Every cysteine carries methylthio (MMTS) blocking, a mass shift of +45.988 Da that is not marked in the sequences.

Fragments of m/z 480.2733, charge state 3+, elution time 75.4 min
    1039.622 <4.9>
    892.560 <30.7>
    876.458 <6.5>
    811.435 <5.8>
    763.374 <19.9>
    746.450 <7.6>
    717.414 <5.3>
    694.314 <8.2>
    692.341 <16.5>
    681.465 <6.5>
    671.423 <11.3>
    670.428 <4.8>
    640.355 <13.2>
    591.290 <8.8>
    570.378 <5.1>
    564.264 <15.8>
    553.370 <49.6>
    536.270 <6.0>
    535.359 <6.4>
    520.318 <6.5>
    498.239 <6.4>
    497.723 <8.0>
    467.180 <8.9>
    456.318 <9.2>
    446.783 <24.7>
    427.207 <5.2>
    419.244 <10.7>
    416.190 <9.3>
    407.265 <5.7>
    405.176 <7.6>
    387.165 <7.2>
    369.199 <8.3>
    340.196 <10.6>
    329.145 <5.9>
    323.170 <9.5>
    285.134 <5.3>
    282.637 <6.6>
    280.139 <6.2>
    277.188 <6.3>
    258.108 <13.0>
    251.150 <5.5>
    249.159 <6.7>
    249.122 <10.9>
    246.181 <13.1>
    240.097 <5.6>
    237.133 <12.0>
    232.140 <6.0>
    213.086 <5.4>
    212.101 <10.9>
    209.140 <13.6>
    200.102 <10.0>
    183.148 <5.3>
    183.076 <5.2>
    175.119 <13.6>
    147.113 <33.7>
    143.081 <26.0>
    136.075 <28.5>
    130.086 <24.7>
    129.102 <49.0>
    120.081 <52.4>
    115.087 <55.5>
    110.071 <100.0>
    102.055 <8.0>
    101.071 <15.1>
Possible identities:
1. AAQEFPNKPPLVK (confidence 99%)
Molecular formula: C67H107N17O18
Calculated mass: 1437.7980 Da
Error: +0.0 ppm
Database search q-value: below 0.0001
Species: Saccharomyces cerevisiae
Measured neutral mass: 1437.798 Da
Order taken from the database: Q3-E4, P6-N7, P10-L11
Fragment assignments: 115.09 a2, 120.08 F immonium, 553.37 y5, 129.10 y1-H2O, 147.11 y1, 892.56 y8, 143.08 b2, 446.78 y8²⁺, 130.09 y1-NH3, 101.07 Q immonium, 640.36 y11-NH3²⁺, 246.18 y2, 340.20 internal-PNK, 456.32 y4, 102.06 E immonium, 405.18 internal-QEF, 387.17 internal-QEF-H2O, 681.47 y6, 520.32 y9²⁺, 277.19 y5²⁺, 329.15 internal-AQE, 407.27 internal-PPLV, 1039.62 y9

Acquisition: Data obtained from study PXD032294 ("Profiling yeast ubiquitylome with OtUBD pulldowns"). The biological material was derived from Saccharomyces cerevisiae. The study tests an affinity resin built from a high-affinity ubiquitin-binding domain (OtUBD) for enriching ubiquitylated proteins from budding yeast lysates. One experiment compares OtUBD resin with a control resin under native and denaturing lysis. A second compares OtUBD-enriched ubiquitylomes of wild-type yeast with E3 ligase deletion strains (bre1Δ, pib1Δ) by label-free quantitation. Enzyme: trypsin. The instrument was Q Exactive.